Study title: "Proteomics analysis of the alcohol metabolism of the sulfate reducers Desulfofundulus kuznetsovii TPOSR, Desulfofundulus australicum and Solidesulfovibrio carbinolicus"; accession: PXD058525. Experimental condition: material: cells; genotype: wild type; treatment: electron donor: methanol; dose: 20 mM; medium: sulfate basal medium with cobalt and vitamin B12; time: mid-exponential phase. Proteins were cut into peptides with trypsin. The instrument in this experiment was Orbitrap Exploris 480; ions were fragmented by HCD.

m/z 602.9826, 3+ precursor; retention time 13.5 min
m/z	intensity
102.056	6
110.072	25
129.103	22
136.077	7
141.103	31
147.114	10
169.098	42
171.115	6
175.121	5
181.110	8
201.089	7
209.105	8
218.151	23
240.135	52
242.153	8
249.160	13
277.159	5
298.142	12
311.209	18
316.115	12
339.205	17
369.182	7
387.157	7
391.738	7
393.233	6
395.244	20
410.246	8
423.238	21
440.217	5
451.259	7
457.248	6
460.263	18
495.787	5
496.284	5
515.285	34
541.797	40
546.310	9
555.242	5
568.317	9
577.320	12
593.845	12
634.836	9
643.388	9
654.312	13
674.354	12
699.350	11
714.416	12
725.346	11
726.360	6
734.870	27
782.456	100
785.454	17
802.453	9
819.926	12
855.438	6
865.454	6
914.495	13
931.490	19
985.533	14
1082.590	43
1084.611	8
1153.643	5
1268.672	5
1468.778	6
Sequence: PAAVAEDAPAEAAKPAEAK
Match confidence: 0.99
Formula: C78H127N21O28
Explained intensity: 62%
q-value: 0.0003
Precursor neutral mass: 1805.926 Da
Order not shown by the fragments: P15-E17
Annotated peaks:
- 102.06: immonium E
- 129.10: y1-18
- 141.10: a2
- 147.11: y1
- 169.10: b2
- 171.12: int AV
- 201.09: int AE
- 218.15: y2
- 240.14: b3
- 242.15: int AAV
- 298.14: int PAE
- 311.21: a4
- 316.12: int AED
- 339.21: b4
- 393.23: y8^2
- 410.25: b5
- 440.22: int PAEAA
- 515.29: y5
- 541.80: y11^2
- 568.32: y12-18^2
- 577.32: y12^2
- 634.84: y13^2
- 643.39: y6
- 654.31: b7
- 699.35: y14^2
- 714.42: y7
- 725.35: b8
- 726.36: y15-17^2
- 734.87: y15^2
- 785.45: y8
- 819.93: y17^2
- 855.44: y18^2
- 914.50: y9
- 985.53: y10
- 1082.59: y11
- 1153.64: y12
- 1268.67: y13